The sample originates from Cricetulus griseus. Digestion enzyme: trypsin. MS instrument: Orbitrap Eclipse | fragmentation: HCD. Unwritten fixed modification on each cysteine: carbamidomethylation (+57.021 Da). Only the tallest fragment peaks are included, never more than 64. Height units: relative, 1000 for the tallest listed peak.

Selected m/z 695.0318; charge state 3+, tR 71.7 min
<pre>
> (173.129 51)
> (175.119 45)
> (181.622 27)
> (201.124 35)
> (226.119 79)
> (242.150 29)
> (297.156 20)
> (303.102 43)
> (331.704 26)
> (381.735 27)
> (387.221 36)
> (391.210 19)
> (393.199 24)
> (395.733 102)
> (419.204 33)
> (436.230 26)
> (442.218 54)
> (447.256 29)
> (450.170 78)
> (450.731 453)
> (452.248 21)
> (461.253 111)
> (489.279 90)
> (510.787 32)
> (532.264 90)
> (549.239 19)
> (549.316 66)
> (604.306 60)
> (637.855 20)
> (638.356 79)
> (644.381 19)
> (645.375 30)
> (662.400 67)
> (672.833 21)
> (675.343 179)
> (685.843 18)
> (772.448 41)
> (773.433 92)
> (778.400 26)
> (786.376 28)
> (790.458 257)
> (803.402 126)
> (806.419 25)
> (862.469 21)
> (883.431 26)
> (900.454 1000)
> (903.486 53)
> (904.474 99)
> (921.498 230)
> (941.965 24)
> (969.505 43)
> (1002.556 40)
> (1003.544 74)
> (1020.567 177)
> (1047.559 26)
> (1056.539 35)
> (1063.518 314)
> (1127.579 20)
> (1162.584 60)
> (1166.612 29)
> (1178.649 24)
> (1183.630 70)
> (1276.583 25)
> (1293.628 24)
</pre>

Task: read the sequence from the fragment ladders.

The precursor ion (m/z 695.0318, charge 3+) has a neutral mass of 2082.074 Da.

y-ion series, C-terminus onward, starting at 19.018 (water plus a proton):
y1 175.119: +156.101 = R
y? 489.279: +314.160 = maybe K + W; order not shown
y? 604.306: +115.027 = D
y? 675.343: +71.037 = A
y? 803.402: +128.059 = Q
y? 900.454: +97.052 = P
y? 1063.518: +163.064 = Y
y? 1162.584: +99.066 = V
y? 1293.628: +131.044 = M
From: last y ion; to: whole peptide (MH+); difference: 789.45 = residues left unassigned

b series from the N-terminal end, starting value H+ (1.007):
b? 436.230: +435.223 = residues left unassigned
b? 549.316: +113.086 = L/I
b? 662.400: +113.084 = L/I
b? 790.458: +128.058 = Q
b? 921.498: +131.040 = M
b? 1020.567: +99.069 = V
b? 1183.630: +163.063 = Y

What the steps support is <435.223>LLQMVYPQAD<314.160>R; they leave the rest open. Mass does not tell L from I, so L stands for either.

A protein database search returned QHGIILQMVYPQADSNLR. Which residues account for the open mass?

QHGI weighs 435.223, for the gap of 435.223.
SNL weighs 314.159, for the gap of 314.160.
Peptide mass: 2082.068 Da (calculated).

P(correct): 99%
Fragment ions:
175.12	y1
489.28	y4
604.31	y5
675.34	y6
803.40	y7
900.45	y8
450.73	y8²⁺
1063.52	y9
532.26	y9²⁺
1162.58	y10
1293.63	y11
436.23	b4
549.32	b5
662.40	b6
331.70	b6²⁺
790.46	b7
395.73	b7²⁺
921.50	b8
461.25	b8²⁺
1020.57	b9
510.79	b9²⁺
1183.63	b10
786.38	y7-NH3
393.20	y7-H2O²⁺
883.43	y8-NH3
442.22	y8-NH3²⁺
969.51	y17-NH3²⁺
419.20	b4-NH3
645.38	b6-NH3
772.45	b7-H2O
773.43	b7-NH3
387.22	b7-NH3²⁺
903.49	b8-H2O
904.47	b8-NH3
452.25	b8-H2O²⁺
1002.56	b9-H2O
1003.54	b9-NH3
1166.61	b10-NH3
226.12	int(PQ)
242.15	int(LQ)
297.16	int(PQA)